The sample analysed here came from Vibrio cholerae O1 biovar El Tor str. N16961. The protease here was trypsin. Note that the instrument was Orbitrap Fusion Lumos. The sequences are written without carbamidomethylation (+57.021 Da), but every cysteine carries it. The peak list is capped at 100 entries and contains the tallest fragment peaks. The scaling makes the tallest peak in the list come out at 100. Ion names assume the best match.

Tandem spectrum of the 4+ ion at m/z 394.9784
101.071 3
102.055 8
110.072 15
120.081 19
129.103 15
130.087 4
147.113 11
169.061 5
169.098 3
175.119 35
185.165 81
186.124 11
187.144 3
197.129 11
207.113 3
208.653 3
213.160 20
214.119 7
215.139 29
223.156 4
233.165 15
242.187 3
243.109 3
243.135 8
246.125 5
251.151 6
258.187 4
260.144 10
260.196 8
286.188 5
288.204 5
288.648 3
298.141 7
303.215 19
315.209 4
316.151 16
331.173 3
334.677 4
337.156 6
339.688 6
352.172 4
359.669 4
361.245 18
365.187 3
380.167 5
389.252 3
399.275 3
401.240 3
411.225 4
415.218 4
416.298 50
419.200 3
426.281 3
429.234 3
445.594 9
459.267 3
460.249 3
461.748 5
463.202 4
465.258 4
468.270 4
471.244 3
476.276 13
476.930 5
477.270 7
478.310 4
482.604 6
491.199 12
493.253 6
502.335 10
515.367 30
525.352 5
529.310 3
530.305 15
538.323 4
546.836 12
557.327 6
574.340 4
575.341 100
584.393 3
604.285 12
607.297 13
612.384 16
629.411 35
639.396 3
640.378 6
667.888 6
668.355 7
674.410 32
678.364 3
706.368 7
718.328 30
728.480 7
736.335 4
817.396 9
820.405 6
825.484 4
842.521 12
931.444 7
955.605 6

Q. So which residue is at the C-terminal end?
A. Arginine, i.e. R.

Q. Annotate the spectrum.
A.
m/z 175.119: y1 +R
m/z 303.215: y2 +K
m/z 416.298: y3 +L
m/z 208.653: y3(2+)
m/z 515.367: y4 +V
m/z 258.187: y4(2+)
m/z 629.411: y5 +N
m/z 315.209: y5(2+)
m/z 728.480: y6 +V
m/z 842.521: y7 +N
m/z 955.605: y8 +L
m/z 478.310: y8(2+)
m/z 546.836: y9(2+) +H
m/z 667.888: y12(2+) +GGQ
m/z 445.594: y12(3+)
m/z 243.135: b2 +IE
m/z 468.270: b13(3+)
m/z 286.188: y2-17
m/z 399.275: y3-17
m/z 612.384: y5-17
m/z 538.323: y9-17(2+)
m/z 604.285: b6-18
m/z 215.139: a2
m/z 243.109: internal GGQ
m/z 380.167: internal GGQH
m/z 493.253: internal QHLN
m/z 101.071: immonium Q
m/z 102.055: immonium E
m/z 110.072: immonium H

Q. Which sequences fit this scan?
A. IEGGQHLNVNVLKR
Chance of being right: 99%

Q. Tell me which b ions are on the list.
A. b2 and b13.

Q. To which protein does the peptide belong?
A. Autonomous glycyl radical cofactor (grcA, Q9KPK6), residues 65 to 78.